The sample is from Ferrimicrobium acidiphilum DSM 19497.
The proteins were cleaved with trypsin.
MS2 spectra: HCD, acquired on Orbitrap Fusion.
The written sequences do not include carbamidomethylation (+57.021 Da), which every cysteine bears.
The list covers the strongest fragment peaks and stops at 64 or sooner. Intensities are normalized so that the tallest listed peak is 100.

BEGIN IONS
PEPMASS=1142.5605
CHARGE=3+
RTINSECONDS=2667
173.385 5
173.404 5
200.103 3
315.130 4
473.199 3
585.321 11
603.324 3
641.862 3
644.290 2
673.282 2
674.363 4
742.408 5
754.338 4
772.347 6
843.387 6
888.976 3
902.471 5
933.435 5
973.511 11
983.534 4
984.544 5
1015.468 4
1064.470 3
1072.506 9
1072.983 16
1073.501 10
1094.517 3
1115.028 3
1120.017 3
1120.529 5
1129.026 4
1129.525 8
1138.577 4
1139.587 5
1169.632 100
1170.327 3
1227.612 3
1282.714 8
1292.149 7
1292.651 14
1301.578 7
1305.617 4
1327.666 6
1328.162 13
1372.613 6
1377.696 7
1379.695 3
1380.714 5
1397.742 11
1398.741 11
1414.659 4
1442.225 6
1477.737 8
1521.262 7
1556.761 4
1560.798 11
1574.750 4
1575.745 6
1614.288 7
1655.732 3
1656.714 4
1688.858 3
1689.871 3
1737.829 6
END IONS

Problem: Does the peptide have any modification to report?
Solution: No modification to report.

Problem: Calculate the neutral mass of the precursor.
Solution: 3424.660 Da [(m/z − 1.00728) × 3].

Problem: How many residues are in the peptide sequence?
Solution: The peptide is 31 residues long.

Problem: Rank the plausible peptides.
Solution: AQDASAEVAPLHDPTAYQYDIPVAEVAELWR [very strong, 99%]

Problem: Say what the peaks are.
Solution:
603.324,y4
674.363,y5 +A
902.471,y7 +EV
973.511,y8 +A
1169.632,y10 +PV
585.321,y10²⁺
1282.714,y11 +I
641.862,y11²⁺
1397.742,y12 +D
1560.798,y13 +Y
1688.858,y14 +Q
1292.149,y22²⁺
1327.666,y23²⁺ +A
200.103,b2 +AQ
315.130,b3 +D
473.199,b5 +AS
673.282,b7 +AE
772.347,b8 +V
843.387,b9 +A
1305.617,b13
1574.750,b16 +PTA
933.435,b18²⁺ +YQ
1129.026,b21²⁺ +YDI
1380.714,y12-NH3
754.338,b8-H2O
1120.017,b21-H2O²⁺
1129.525,b21²⁺ iso1
1292.651,y22²⁺ iso1
1328.162,y23²⁺ iso1
1398.741,y12 iso1
1575.745,b16 iso1
1689.871,y14 iso1

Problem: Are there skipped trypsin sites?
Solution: Count: 0.

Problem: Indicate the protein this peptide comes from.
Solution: 6-phosphogluconate dehydrogenase, NADP(+)-dependent, decarboxylating (gndA, A0A0D8FRN7), residues 217 to 247.

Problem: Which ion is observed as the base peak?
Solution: Peak at m/z 1169.632, assigned y10: the last 10 residues (PVAEVAELWR), charge 1+.

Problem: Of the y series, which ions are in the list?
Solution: y4, y5, y7, y8, y10, y11, y12, y13, y14, y22 and y23.